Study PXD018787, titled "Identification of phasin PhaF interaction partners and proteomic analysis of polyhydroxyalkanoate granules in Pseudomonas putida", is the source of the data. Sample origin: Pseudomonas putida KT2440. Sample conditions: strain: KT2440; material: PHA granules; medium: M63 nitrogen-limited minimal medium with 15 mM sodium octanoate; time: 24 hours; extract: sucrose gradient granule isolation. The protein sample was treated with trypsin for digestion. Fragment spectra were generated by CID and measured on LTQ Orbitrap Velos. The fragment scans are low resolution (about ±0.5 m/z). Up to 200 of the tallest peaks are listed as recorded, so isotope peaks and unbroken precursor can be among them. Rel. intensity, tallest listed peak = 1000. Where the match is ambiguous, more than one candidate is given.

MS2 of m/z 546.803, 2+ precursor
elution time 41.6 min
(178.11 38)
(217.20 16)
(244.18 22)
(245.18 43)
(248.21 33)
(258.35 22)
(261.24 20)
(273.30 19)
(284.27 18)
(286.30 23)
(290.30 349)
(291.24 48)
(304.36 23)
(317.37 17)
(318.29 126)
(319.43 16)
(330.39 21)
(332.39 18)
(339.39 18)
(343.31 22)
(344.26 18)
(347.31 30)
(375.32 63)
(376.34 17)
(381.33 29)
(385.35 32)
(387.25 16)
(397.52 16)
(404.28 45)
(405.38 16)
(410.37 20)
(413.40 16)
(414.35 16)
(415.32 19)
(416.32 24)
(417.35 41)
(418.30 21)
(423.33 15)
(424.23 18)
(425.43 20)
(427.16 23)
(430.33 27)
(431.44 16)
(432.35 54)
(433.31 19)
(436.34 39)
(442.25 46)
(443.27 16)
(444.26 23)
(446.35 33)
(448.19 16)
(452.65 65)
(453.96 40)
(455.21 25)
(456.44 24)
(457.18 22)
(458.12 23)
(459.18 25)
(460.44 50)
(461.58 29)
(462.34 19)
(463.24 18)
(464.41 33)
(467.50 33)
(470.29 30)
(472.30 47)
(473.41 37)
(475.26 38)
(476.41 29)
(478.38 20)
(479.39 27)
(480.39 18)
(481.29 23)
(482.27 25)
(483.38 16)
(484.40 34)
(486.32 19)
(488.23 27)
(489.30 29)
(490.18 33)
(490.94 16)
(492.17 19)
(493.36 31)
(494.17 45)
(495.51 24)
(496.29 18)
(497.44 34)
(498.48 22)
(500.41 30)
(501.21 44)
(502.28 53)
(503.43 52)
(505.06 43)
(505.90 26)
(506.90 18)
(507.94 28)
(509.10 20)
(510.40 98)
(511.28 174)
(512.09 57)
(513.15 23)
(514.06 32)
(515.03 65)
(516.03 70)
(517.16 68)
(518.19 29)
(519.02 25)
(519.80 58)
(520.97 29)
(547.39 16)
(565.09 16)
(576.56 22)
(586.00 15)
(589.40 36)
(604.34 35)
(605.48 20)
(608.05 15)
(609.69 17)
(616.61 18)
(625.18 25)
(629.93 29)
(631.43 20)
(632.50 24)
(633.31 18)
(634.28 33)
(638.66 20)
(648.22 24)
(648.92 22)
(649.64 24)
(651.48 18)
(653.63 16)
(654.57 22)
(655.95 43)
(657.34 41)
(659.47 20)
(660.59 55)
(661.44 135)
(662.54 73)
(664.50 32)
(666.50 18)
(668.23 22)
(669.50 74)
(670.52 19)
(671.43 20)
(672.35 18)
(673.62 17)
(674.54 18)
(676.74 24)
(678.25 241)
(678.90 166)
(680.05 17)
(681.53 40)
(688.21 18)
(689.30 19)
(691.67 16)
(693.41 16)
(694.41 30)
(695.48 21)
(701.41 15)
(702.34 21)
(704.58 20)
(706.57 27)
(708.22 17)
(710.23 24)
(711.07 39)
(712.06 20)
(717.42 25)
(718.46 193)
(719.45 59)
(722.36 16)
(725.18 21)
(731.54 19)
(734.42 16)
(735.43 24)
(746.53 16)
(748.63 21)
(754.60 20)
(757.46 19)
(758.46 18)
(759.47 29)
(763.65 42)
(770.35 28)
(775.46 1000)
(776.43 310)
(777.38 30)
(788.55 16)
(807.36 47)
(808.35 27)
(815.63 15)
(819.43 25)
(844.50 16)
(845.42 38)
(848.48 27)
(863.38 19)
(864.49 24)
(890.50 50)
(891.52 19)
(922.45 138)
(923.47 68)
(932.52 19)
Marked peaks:
248.21  y2
661.44  y7
718.46  y8
775.46  y9
922.45  y10
318.29  b2
375.32  b3
432.35  b4
489.30  b5
845.42  b9
290.30  a2
376.34  b3 M+1
433.31  b4 M+1
662.54  y7 M+1
719.45  y8 M+1
776.43  y9 M+1
923.47  y10 M+1
Proposed peptides:
- [Carbamidomethyl]-LFGGGSLGVTK	highly likely
Formula: C49H81N13O15
Calculated mass: 1091.5975 Da
Explained intensity: 33%
Cleavages seen: 6 of 10
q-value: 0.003
Order not shown by the fragments: S6-V9, T10-K11